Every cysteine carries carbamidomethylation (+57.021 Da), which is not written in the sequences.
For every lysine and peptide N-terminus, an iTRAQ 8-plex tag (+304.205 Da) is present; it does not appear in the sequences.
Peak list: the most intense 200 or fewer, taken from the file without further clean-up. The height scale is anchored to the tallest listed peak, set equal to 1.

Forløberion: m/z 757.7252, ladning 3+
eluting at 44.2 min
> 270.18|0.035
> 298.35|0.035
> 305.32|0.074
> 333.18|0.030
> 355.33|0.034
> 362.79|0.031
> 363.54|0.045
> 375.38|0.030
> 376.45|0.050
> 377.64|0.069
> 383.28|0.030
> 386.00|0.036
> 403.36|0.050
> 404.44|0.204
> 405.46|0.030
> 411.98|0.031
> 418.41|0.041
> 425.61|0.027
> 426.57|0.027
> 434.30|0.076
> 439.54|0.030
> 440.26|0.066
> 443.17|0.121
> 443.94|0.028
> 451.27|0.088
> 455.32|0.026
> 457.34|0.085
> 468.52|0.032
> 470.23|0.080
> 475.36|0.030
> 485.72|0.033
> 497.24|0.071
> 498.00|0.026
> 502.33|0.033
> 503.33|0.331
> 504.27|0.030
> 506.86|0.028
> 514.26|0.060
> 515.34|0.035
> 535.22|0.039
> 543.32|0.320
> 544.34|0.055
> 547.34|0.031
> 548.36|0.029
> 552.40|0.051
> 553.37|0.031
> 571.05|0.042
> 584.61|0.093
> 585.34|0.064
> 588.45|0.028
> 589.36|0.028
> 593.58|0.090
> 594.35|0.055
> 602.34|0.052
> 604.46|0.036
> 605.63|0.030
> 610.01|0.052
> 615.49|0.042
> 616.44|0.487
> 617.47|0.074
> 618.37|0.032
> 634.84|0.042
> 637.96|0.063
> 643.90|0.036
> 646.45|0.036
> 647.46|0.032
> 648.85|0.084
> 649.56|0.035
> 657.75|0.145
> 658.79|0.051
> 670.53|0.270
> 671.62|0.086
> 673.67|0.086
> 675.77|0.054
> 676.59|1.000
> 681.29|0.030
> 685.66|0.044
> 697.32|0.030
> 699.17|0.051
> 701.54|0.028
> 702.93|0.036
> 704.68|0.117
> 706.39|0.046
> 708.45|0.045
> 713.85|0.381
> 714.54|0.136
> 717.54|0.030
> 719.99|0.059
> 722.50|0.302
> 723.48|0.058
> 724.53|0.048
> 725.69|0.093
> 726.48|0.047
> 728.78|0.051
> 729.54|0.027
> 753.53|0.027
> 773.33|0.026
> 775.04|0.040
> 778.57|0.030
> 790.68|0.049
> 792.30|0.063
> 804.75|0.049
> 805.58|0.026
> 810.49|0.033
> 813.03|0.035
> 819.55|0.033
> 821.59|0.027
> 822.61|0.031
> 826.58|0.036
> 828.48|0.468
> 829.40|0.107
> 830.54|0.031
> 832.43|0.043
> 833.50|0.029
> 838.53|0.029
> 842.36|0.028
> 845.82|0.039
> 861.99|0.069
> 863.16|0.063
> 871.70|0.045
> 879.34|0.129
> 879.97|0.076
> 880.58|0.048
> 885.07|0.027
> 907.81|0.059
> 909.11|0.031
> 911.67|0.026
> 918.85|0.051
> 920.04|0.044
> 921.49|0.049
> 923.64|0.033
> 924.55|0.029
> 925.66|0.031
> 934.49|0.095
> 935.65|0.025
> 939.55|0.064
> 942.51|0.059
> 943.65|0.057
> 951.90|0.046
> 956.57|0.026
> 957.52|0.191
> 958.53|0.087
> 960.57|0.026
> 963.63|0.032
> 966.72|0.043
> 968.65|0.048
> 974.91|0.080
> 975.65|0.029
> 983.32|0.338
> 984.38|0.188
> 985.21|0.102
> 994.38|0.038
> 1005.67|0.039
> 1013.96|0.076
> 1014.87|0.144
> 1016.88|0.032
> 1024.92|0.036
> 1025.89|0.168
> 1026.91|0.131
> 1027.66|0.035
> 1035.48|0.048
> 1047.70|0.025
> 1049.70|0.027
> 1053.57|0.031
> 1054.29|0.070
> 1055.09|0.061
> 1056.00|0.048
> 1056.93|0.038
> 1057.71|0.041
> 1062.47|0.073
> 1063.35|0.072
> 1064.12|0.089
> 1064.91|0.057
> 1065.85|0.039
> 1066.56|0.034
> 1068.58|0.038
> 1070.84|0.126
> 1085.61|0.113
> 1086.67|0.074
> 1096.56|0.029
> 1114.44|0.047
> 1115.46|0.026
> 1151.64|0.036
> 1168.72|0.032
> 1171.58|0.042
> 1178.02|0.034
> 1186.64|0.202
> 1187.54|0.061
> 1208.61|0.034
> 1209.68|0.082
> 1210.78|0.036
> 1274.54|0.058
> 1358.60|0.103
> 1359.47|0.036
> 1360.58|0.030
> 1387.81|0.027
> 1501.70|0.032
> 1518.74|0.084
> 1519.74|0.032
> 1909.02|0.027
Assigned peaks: 514.26 y5, 670.53 y6, 828.48 y8, 957.52 y9, 1358.60 y13, 1518.74 y14, 934.49 y17²⁺, 404.44 b1, 503.33 b2, 616.44 b3, 753.53 b4, 657.75 b9²⁺, 722.50 b10²⁺, 879.34 b13²⁺, 676.59 b16³⁺, 1070.84 b17²⁺, 810.49 y8-H2O, 470.23 y9-H2O²⁺, 648.85 b9-H2O²⁺, 475.36 a2, 588.45 a3, 457.34 y4 or b5²⁺, 543.32 y10²⁺ or b7²⁺, 593.58 y11²⁺ or b8²⁺, 713.85 b10-H2O²⁺ or b10-NH3²⁺, 1085.61 y10 or b7, 1186.64 y11 or b8, 405.46 b1 M+1, 504.27 b2 M+1, 617.47 b3 M+1, 671.62 y6 M+1, 829.40 y8 M+1, 958.53 y9 M+1, 1359.47 y13 M+1, 1519.74 y14 M+1
Best match: VVLHCGDTQESARGPDIL (0.99)
Mods: only the fixed ones
Monoisotopic mass: 2270.1632 Da
Precursor error: -4.1 ppm
Share of listed intensity explained: 42%
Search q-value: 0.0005
Order not shown by the fragments: G6-Q9, S11-A12, G14-D16

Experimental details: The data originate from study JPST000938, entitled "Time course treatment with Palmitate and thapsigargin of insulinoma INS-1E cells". Sample source (organism): Rattus rattus. Sample details: material: INS-1E insulinoma cells; strain: INS-1E. Proteins were subjected to digestion with trypsin. Mass spectrometer: LTQ Orbitrap Velos. Fragmentation method: CID. MS2 resolution: low (0.5 m/z tolerance).